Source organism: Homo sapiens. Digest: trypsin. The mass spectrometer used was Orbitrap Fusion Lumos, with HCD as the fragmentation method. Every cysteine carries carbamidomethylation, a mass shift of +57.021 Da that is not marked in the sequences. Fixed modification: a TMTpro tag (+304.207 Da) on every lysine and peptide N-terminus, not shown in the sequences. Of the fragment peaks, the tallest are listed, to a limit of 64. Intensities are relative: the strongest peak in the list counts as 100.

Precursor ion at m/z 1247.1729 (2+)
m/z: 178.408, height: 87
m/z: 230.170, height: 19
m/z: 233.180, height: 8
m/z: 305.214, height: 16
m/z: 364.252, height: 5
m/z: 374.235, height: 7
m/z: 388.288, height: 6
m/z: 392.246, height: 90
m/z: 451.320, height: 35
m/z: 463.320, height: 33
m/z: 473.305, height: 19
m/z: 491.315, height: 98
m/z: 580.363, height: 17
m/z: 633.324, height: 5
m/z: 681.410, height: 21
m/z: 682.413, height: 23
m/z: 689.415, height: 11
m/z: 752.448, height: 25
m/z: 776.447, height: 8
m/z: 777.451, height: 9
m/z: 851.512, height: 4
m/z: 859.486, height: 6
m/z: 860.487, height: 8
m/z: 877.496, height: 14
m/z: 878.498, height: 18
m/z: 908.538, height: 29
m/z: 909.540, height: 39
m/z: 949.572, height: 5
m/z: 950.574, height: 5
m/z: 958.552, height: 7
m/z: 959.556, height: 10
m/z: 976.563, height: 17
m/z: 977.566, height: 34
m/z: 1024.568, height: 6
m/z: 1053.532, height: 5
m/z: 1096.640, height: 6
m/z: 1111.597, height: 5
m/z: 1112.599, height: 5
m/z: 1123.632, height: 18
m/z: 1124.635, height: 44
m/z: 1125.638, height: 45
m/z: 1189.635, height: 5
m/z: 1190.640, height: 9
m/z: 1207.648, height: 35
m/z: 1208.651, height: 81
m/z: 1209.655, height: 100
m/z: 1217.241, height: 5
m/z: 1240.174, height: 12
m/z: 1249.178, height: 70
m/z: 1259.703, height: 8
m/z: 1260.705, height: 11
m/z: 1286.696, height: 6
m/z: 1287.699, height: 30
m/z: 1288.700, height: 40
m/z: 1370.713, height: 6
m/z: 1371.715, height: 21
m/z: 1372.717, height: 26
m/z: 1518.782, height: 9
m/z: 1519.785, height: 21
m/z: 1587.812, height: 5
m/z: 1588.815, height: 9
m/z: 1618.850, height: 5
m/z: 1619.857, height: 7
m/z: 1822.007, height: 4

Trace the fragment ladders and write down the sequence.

Precursor neutral mass is 2492.331 Da (m/z 1247.1729, charge state 2+).

Starting from water plus a proton (19.018), the y series reads from the C-terminus:
y1 451.320: +432.302 = K(+304.21)
y2 580.363: +129.043 = E
y3 681.410: +101.047 = T
y4 752.448: +71.038 = A
y5 851.512: +99.064 = V
y6 908.538: +57.026 = G
y 1207.648: +299.110 = a gap (residues unknown)
y 1370.713: +163.065 = Y
MH+ minus the last y ion: 1122.63 = a gap (residues unknown)

Stepping through the b ions from the N-terminus, beginning from a proton (1.007):
b1 392.246: +391.239 = S with the terminal +304.21
b2 491.315: +99.069 = V
b4 689.415: +198.100 = a gap, perhaps P + T
b5 776.447: +87.032 = S
b6 877.496: +101.049 = T
b7 976.563: +99.067 = V
b8 1123.632: +147.069 = F
b9 1286.696: +163.064 = Y

These singly charged ions give only part of the sequence: SV<gap 198.100>STVFY<gap 299.110>GVATEK.

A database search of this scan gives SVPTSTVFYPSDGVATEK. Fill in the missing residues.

The gap of 198.100 is PT, calculated 198.100.
The gap of 299.110 is PSD, calculated 299.112.
Calculated mass 2492.330 Da; observed 2492.331 Da.

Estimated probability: 99%
Fragment ions: y1+ 451.320; y2+ 580.363; y3+ 681.410; y4+ 752.448; y5+ 851.512; y6+ 908.538; y9+ 1207.648; y10+ 1370.713; b1+ 392.246; b2+ 491.315; b4+ 689.415; b5+ 776.447; b6+ 877.496; b7+ 976.563; b8+ 1123.632; b9+ 1286.696; y9-H2O+ 1189.635; b2-H2O+ 473.305; b6-H2O+ 859.486; b7-H2O+ 958.552; a1+ 364.252; a2+ 463.320; internal-PTSTVF 633.324; cleaved tag 305.214